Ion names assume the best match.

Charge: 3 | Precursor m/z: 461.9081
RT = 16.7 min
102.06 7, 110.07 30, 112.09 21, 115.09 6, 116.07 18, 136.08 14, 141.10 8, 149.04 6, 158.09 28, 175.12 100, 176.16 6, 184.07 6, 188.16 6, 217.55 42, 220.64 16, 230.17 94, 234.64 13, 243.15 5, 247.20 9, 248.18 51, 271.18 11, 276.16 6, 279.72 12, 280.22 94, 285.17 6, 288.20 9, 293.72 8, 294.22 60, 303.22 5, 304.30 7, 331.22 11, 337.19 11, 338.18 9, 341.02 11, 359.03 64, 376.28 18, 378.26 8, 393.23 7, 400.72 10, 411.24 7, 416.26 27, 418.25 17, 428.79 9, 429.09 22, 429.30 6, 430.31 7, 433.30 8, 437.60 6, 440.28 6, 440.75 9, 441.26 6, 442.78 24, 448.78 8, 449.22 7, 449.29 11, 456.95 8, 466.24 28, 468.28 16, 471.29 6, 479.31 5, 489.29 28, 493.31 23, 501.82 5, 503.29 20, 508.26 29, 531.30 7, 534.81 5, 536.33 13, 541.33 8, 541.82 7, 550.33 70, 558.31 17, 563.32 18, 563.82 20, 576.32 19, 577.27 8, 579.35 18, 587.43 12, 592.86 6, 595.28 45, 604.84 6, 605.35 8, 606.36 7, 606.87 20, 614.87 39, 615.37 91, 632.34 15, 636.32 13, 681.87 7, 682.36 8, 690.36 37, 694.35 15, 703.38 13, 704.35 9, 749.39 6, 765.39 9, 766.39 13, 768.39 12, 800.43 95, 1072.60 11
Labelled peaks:
ion	m/z
y1 +R	175.12
y2 +Y	338.18
y3 +Q	466.24
y4 +E	595.28
y5 +V	694.35
b1 +[+229.1629]-T	331.22
b2 +S	418.25
b3 +A	489.29
b4 +S	576.32
b5 +N	690.36
y1-NH3	158.09
b4-H2O	558.31
a1	303.22
E immonium	102.06
R-NH3 immonium	112.09
Y immonium	136.08
cleaved tag	230.17
Leading candidate: [+229.1629]-TSASNVEQYR 0.99
Mods: a TMT 6/10/11-plex tag on the N-terminus
Calculated mass: 1382.6993 Da
Precursor mass error: +2.3 ppm
Share of listed intensity explained: 26%
Bonds covered: 9 of 9
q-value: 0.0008
Source protein: Nucleoprotein TPR (Tpr, F1MA98)
Protein positions: 957-966
Protein's organism: Rattus norvegicus
Observed mass: 1382.702 Da

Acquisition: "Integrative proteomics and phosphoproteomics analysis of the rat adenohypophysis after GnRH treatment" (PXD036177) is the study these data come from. The biological source of the sample is Rattus norvegicus. The digestion used trypsin. Data were collected with HCD fragmentation on Q Exactive HF.